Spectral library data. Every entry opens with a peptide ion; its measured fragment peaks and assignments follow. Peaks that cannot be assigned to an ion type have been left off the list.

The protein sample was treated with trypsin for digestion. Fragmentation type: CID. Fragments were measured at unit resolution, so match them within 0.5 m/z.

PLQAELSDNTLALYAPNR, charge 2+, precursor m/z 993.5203
457.3 608 y4
620.3 423 y5
652.4 999 b6
653.5 181 b6 isotope
733.4 310 y6
739.4 112 b7
804.5 487 y7
900.5 94 y8-NH3
951.6 130 b9-NH3
984.7 341 parent-H2O++
1018.7 78 y9
1132.4 382 y10
1182.8 339 b11
1183.7 175 b11 isotope
1247.9 120 y11
1253.6 179 b12
1334.8 360 y12
1366.8 120 b13
1447.9 361 y13
1512.7 90 b14-NH3
1529.9 575 b14
1530.9 246 b14 isotope
1584.0 243 b15-NH3
Chance of being right: 99%